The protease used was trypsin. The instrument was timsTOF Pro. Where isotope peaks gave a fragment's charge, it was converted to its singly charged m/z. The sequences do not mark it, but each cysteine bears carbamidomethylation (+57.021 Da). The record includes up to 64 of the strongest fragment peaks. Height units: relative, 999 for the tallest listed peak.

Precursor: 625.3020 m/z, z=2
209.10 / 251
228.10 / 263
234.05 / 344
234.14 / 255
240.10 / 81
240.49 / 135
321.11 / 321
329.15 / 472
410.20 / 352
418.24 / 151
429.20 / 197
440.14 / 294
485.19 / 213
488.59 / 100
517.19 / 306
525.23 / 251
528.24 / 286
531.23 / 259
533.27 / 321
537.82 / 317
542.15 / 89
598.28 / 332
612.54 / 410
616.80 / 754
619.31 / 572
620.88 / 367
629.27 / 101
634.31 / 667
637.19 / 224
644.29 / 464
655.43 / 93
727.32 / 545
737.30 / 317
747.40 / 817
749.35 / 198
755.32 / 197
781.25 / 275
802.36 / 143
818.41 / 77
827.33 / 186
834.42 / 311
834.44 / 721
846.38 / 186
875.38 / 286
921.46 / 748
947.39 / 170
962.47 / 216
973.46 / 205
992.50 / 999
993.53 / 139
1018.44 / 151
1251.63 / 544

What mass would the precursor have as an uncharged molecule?
The m/z less the proton mass (1.00728), all multiplied by 2, is 1248.589 Da.

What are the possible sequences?
EQASSITDDRK (0.99)

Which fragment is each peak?
  240.10 b(2)-H2O
  329.15 b(3)
  418.24 y(3)
  533.27 y(4)
  598.28 b(6)-H2O
  634.31 y(5)
  747.40 y(6)
  834.42 y(7)
  921.46 y(8)
  947.39 b(9)
  992.50 y(9)

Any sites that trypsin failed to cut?
1, C-terminal to R10.

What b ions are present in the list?
b3 and b9.

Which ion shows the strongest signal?
m/z 992.50 is labelled y(9), which refers to the last 9 residues (ASSITDDRK), charge 1+.

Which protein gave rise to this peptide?
Dynein axonemal heavy chain 3 (Dnah3, Q8BW94), residues 1745 to 1755.